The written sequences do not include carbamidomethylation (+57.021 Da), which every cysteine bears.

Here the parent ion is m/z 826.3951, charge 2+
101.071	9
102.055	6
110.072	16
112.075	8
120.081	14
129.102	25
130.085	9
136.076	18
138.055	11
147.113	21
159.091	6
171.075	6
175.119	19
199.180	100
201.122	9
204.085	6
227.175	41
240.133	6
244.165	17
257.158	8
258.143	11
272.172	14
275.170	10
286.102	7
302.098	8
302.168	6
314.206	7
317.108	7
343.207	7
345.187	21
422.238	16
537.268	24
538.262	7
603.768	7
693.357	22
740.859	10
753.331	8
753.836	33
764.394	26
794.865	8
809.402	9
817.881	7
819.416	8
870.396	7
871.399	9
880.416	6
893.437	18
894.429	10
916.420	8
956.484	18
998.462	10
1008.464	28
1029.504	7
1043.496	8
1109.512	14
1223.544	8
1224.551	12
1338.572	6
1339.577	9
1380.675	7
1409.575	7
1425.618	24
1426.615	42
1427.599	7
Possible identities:
#1 LLSDNTDEAK(+27.99)DFQK (0.90)
Modified residues: formylation on K10
Chemical formula: C70H110N18O28
Error: +1.2 ppm
Intensity explained: 57%
Cleavages seen: 12 of 13
Organism: Mus musculus
Neutral mass: 1650.776 Da
Fragment matches:
199.18 → a2
227.18 → b2
1008.46 → y8
764.39 → y6
129.10 → y1-H2O
1425.62 → y12
537.27 → y4
693.36 → y5
147.11 → y1
893.44 → y7
422.24 → y3
1109.51 → y9
120.08 → immonium F
1224.55 → y10 13C
258.14 → y2-NH3
275.17 → y2
130.09 → y1-NH3
201.12 → int. LS
1339.58 → y11 13C
101.07 → immonium Q
753.33 → b13^2+
1223.54 → y10
257.16 → y2-H2O
870.40 → b8-H2O
317.11 → int. SDN
603.77 → y10-NH3^2+
314.21 → b3
817.88 → precursor-NH3^2+
102.06 → immonium E
1338.57 → y11

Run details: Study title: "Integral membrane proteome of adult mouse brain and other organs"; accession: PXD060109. The sample comes from Mus musculus. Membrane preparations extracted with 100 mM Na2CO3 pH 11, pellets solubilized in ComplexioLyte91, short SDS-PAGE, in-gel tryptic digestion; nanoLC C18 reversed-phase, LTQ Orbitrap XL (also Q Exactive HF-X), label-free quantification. Sample conditions: genotype: wild type; material: lung; extract: integral membrane fraction (carbonate-extracted); time: adult. Peptides were generated by digestion with trypsin.